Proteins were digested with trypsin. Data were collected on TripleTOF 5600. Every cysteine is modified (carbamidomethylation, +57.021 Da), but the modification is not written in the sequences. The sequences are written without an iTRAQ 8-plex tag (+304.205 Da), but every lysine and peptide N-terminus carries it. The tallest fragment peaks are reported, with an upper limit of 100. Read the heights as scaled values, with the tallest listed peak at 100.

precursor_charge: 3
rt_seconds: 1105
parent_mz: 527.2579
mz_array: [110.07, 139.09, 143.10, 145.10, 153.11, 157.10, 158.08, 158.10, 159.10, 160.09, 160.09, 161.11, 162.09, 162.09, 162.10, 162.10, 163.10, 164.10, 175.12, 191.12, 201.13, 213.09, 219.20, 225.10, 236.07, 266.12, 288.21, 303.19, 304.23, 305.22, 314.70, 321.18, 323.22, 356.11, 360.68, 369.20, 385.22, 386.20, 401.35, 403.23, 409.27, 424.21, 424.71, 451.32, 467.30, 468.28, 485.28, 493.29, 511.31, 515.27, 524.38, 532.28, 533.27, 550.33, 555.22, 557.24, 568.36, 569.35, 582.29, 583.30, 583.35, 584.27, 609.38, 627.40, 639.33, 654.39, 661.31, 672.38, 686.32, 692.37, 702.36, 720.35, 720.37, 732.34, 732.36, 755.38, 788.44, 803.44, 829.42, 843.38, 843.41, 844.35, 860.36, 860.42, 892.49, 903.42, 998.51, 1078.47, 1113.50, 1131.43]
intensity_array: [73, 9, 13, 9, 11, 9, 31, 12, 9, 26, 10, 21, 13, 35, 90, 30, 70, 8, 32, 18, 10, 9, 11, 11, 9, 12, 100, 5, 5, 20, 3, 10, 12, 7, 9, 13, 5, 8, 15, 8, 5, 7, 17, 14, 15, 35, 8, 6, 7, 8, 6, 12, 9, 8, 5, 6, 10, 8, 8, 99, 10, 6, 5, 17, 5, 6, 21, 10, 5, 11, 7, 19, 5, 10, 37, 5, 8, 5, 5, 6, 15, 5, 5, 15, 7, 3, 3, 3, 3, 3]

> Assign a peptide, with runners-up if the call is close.
1. YDHQAEEDLR | 99%

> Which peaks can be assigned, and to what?
Imm-H 110.07 | y1 175.12 | y2 288.21 | b3++ 360.68 | y3-H2O 385.22 | y3-NH3 386.20 | y3 403.23 | b4++ 424.71 | b1 468.28 | y4 532.28 | b2 583.30 | y5 661.31 | a3 692.37 | b3-H2O 702.36 | b3 720.37 | y6 732.36 | y7-NH3 843.38 | y7 860.42

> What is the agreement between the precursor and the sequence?
The m/z should be 527.2600 in theory, so the error is -3.9 ppm.

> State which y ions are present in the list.
y1, y2, y3, y4, y5, y6 and y7.

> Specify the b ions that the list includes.
b1, b2, b3 and b4.